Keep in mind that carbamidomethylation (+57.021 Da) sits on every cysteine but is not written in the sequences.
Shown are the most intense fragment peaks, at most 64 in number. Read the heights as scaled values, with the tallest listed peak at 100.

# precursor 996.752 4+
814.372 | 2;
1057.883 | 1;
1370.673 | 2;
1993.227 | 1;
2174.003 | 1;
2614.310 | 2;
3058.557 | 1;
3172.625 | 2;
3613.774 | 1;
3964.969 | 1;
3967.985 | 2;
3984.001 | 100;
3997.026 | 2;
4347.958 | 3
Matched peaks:
ion	m/z
y6	814.372
y11	1370.673
b24	2614.310
precursor	3984.001
Rank 1: IHSLSSNKPQRPVFTHENIQGGGEPFQALYN[Deamidated]YTPR
Certainty: 55%

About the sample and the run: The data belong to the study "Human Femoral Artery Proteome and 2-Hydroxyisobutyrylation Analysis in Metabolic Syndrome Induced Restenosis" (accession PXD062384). The biological source of the sample is Homo sapiens. The protease here was trypsin. Acquired on timsTOF Pro. Fragments with a clear isotope pattern were recalculated as singly charged ions.